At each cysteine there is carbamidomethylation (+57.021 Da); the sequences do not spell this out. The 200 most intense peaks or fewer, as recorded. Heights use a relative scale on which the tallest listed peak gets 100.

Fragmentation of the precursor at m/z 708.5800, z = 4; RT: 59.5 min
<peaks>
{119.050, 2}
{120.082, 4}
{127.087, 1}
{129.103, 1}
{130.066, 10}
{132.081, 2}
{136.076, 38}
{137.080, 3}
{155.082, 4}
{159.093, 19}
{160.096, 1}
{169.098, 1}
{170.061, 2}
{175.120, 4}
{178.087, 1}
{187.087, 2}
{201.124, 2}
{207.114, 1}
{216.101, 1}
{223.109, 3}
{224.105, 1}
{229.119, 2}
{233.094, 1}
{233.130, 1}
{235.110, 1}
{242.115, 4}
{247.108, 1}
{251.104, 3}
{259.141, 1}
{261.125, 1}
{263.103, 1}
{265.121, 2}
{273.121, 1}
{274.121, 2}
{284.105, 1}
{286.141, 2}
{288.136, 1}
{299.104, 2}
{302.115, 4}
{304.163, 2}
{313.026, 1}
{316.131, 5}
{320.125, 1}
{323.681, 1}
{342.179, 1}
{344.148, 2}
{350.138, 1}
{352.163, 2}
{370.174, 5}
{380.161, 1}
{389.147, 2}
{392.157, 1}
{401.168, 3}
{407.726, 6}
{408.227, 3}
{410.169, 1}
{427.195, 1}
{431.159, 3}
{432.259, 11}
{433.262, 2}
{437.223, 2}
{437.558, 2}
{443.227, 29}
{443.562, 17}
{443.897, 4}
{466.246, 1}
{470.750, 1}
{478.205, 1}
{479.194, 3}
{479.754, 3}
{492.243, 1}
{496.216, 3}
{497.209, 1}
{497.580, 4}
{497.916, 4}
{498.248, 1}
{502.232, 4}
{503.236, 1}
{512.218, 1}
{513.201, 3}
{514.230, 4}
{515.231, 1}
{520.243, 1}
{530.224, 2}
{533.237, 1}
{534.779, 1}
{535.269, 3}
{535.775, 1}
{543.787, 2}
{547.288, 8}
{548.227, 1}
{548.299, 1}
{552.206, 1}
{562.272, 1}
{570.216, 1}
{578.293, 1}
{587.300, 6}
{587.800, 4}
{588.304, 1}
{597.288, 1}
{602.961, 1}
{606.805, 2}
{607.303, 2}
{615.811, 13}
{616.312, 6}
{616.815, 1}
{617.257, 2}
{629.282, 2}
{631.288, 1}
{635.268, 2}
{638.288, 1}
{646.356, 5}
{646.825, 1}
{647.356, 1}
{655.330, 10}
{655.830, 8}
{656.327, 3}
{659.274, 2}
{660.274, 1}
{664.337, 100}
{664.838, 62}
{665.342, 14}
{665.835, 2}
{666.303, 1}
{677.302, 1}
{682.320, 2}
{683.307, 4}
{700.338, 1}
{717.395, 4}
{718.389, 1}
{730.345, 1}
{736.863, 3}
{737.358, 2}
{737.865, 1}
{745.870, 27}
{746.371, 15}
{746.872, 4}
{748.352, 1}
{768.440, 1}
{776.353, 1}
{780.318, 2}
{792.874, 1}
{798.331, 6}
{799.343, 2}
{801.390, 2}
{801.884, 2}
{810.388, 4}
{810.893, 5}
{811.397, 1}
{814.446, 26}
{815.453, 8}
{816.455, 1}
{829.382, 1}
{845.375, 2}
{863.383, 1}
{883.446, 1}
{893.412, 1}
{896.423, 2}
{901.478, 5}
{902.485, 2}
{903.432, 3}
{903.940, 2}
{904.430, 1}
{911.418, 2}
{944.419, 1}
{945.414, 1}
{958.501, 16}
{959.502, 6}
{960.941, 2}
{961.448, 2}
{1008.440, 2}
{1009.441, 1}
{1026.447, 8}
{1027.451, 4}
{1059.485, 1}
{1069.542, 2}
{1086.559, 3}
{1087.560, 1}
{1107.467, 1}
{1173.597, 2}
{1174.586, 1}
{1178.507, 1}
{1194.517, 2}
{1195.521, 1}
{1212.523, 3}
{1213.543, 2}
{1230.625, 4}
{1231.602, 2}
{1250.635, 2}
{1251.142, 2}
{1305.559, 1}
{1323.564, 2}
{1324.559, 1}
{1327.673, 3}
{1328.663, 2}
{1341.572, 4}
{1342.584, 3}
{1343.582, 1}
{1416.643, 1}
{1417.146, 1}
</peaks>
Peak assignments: 175.120 y1+ +R, 304.163 y2+ +E, 432.259 y3+ +K, 547.288 y4+ +D, 646.356 y5+ +V, 323.681 y5++, 717.395 y6+ +A, 814.446 y7+ +P, 407.726 y7++, 901.478 y8+ +S, 958.501 y9+ +G, 479.754 y9++, 1086.559 y10+ +Q, 543.787 y10++, 1173.597 y11+ +S, 587.300 y11++, 1230.625 y12+ +G, 615.811 y12++, 1327.673 y13+ +P, 664.337 y13++, 443.227 y13+++, 745.870 y14++ +Y, 497.580 y14+++, 810.388 y15++ +E, 903.432 y16++ +W, 960.941 y17++ +D, 251.104 b2+ +YS, 513.201 b4+ +FD, 683.307 b6+ +GL, 798.331 b7+ +D, 911.418 b8+ +L, 1026.447 b9+ +D, 1212.523 b10+ +W, 1341.572 b11+ +E, 470.750 y9-H2O++, 1069.542 y10-NH3+, 534.779 y10-H2O++, 535.269 y10-NH3++, 578.293 y11-H2O++, 606.805 y12-H2O++, 655.330 y13-H2O++, 736.863 y14-H2O++, 801.390 y15-H2O++, 233.094 b2-H2O+, 380.161 b3-H2O+, 780.318 b7-H2O+, 893.412 b8-H2O+, 1008.440 b9-H2O+, 1194.517 b10-H2O+, 1323.564 b11-H2O+, 223.109 a2+, 370.174 a3+, 127.087 internal-PG-CO, 155.082 internal-PG, 169.098 internal-PA, 201.124 internal-LD-CO, 207.114 internal-SF-CO, 216.101 internal-SQ, 224.105 internal-PGS-H2O, 229.119 internal-LD, 233.130 internal-YP-CO, 235.110 internal-SF, 242.115 internal-PGS, 261.125 internal-YP, 263.103 internal-FD, 273.121 internal-GSQ, 274.121 internal-DW-CO, 286.141 internal-DGL, 288.136 internal-WE-CO, 302.115 internal-DW, 316.131 internal-WE, 320.125 internal-FDG, 344.148 internal-DLD, 350.138 internal-SFD, 401.168 internal-DGLD, 427.195 internal-PGSQG, 431.159 internal-DWE, 479.194 internal-WEY, 514.230 internal-PGSQGS, 530.224 internal-DLDW, 120.082 immonium F, 136.076 immonium Y, 159.093 immonium W, 137.080 immonium Y 13C, 160.096 immonium W 13C, 408.227 y7++ 13C, 433.262 y3+ 13C, 443.562 y13+++ 13C, 443.897 y13+++ 13C2, 497.916 y14+++ 13C, 498.248 y14+++ 13C2, 515.231 internal-PGSQGS 13C, 535.775 y10-NH3++ 13C, 587.800 y11++ 13C, 588.304 y11++ 13C2, 607.303 y12-H2O++ 13C, 616.312 y12++ 13C, 616.815 y12++ 13C2, 647.356 y5+ 13C, 655.830 y13-H2O++ 13C, 656.327 y13-H2O++ 13C2, 664.838 y13++ 13C, 665.342 y13++ 13C2, 746.371 y14++ 13C, 746.872 y14++ 13C2, 810.893 y15++ 13C, 811.397 y15++ 13C2, 815.453 y7+ 13C, 816.455 y7+ 13C2, 902.485 y8+ 13C, 903.940 y16++ 13C, 959.502 y9+ 13C, 961.448 y17++ 13C, 1009.441 b9-H2O+ 13C, 1027.451 b9+ 13C, 1087.560 y10+ 13C, 1195.521 b10-H2O+ 13C, 1324.559 b11-H2O+ 13C, 1342.584 b11+ 13C, 1343.582 b11+ 13C2
Sequence: YSFDGLDLDWEYPGSQGSPAVDKER, 0.99
PTMs: none
Elemental formula: C126H179N31O44
Theoretical neutral mass: 2830.2722 Da
Matched intensity: 86%
Bond coverage: 21 of 24
Source protein: Chitotriosidase-1 (CHIT1, Q13231)
Protein positions: 130-154
Neutral mass: 2830.291 Da
Order not shown by the fragments: Y1-S2, F3-D4, G5-L6

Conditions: The sample was taken from Homo sapiens. Digest: trypsin. Note that fragmentation was by HCD.